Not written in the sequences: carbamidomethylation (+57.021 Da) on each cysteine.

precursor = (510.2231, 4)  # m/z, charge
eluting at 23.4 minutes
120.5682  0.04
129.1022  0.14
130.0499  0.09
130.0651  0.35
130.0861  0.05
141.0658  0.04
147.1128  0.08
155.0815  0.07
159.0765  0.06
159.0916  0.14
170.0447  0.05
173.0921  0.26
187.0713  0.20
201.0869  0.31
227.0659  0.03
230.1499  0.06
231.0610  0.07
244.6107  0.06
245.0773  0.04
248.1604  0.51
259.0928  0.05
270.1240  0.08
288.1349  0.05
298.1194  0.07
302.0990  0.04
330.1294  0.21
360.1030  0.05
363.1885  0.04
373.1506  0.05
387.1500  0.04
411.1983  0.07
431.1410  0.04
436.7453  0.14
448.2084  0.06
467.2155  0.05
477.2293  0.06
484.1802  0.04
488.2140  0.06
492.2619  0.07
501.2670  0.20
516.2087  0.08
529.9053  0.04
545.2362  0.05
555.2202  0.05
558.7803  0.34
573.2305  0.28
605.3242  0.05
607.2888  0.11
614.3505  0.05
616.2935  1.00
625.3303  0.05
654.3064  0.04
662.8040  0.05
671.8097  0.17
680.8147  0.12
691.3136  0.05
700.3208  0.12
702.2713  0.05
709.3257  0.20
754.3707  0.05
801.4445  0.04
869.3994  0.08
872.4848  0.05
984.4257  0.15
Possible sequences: no peptide assigned

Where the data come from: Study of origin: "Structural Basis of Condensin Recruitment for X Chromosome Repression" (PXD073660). Sample origin: Caenorhabditis elegans. The sample: treatment: BS3 cross-linking; dose: 0.5 mM BS3; extract: in-gel trypsin digest of cross-linked bands. The digestion used trypsin. Mass spectrometer used: Orbitrap Ascend.